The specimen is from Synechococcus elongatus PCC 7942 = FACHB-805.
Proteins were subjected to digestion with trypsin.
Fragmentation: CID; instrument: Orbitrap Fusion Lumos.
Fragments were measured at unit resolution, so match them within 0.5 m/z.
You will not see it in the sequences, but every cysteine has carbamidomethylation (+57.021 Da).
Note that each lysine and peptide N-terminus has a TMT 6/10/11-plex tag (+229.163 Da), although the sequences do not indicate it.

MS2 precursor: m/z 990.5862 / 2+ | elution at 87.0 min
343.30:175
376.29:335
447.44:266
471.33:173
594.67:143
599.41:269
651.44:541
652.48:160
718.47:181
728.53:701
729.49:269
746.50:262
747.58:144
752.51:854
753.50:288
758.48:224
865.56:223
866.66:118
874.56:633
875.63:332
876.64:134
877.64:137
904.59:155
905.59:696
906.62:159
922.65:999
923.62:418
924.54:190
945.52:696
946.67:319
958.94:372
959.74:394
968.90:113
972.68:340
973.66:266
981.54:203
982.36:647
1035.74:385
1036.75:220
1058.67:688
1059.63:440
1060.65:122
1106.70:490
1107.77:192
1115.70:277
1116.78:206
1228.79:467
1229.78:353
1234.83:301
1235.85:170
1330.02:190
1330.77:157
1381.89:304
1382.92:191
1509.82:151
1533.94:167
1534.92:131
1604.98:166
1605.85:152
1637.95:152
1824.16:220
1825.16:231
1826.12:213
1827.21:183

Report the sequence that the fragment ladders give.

Precursor m/z 990.5862 at 2+ works out to 1979.158 Da neutral mass.

The y series is read from the C-terminus and starts from water plus a proton (19.018):
y1 376.29: +357.27 = K(+229.16)
y2 447.44: +71.15 = A
y4 651.44: +204.00 = a gap (could be F + G, or G + M(+15.99), in either order)
y5 752.51: +101.07 = T
y6 865.56: +113.05 = L/I
y7 922.65: +57.09 = G
y8 1035.74: +113.09 = L/I
y9 1106.70: +70.96 = A
y10 1234.83: +128.13 = Q
y11 1381.89: +147.06 = F
y12 1509.82: +127.93 = Q
y13 1637.95: +128.13 = Q
From the final y ion to the full peptide (MH+): 342.22 = L/I with the terminal +229.16

b-ion ladder, read starting at the N-terminus, from a single proton (1.007):
b1 343.30: +342.29 = L/I with the terminal +229.16
b2 471.33: +128.03 = Q
b3 599.41: +128.08 = Q
b4 746.50: +147.09 = F
b5 874.56: +128.06 = Q
b6 945.52: +70.96 = A
b7 1058.67: +113.15 = L/I
b8 1115.70: +57.03 = G
b9 1228.79: +113.09 = L/I
b 1533.94: +305.15 = residues left unassigned
b 1604.98: +71.04 = A
Gap from the last b ion to MH+ - H2O: 357.17 = K(+229.16)

The steps fix LQQFQALGLT<gap 204.00>AK, where a mass stands for residues that they leave open. L is written for L/I.

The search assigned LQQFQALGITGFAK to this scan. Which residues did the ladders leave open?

The gap of 204.00 is GF, calculated 204.090.
The whole peptide comes to 1979.161 Da, against 1979.158 measured.

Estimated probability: 99%
Annotated peaks:
ion	m/z
y7	922.65
y5	752.51
b4-H2O	728.53
y7-NH3	905.59
b6	945.52
b7	1058.67
b5	874.56
y4	651.44
y9	1106.70
b9	1228.79
b7 M+1	1059.63
y7 M+1	923.62
y8	1035.74
b9 M+1	1229.78
y1	376.29
b5 M+1	875.63
b6 M+1	946.67
y11	1381.89
y10	1234.83
y5 M+1	753.50
b8	1115.70
b3	599.41
y2	447.44
b4	746.50
y6	865.56
y8 M+1	1036.75
b8 M+1	1116.78
precursor-H2O++	981.54
y9 M+1	1107.77
y11 M+1	1382.92
a4	718.47
b1	343.30
b2	471.33
y10 M+1	1235.85
b12	1533.94
b13	1604.98
y4 M+1	652.48
y7-NH3 M+1	906.62
y7-H2O	904.59
b13 M+1	1605.85
y13	1637.95
y12	1509.82
b4 M+1	747.58
b12 M+1	1534.92
y6 M+1	866.66